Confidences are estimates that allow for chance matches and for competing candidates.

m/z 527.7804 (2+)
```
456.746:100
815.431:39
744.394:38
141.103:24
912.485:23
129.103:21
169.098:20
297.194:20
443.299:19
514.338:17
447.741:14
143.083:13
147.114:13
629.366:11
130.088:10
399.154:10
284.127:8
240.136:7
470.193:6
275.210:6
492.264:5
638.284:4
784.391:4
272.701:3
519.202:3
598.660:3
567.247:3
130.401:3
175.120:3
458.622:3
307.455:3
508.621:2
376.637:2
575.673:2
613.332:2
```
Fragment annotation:
| m/z | ion |
|---|---|
| 147.114 | y1 |
| 275.210 | y2 |
| 443.299 | y4 |
| 514.338 | y5 |
| 629.366 | y6 |
| 744.394 | y7 |
| 815.431 | y8 |
| 912.485 | y9 |
| 456.746 | y9(2+) |
| 492.264 | y10(2+) |
| 143.083 | b2 |
| 240.136 | b3 |
| 129.103 | y1-18 |
| 130.088 | y1-17 |
| 447.741 | y9-18(2+) |
| 141.103 | int AP-28 |
| 169.098 | int AP |
| 284.127 | int PAD |
| 297.194 | int PAK |
| 399.154 | int PADD |
| 470.193 | int PADDA |
| 567.247 | int PADDAP |
Candidate peptides:
1) AAPADDAPAKK (confidence 99%)
Precursor mass error: +0.7 ppm; Intensity explained: 92%; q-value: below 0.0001; Protein's organism: Trichoplusia ni; Residues the ladder does not order: P8-A9

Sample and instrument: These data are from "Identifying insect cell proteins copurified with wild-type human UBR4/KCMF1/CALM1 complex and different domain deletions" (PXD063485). Material from Trichoplusia ni was analysed. Sample details: strain: High Five cells; material: purified recombinant human UBR4/KCMF1/CALM1 complex with copurified insect proteins; extract: HisTrap affinity and size-exclusion purification. Protease for the digest: trypsin. Fragmentation was carried out by HCD, with Orbitrap Exploris 480 as the instrument.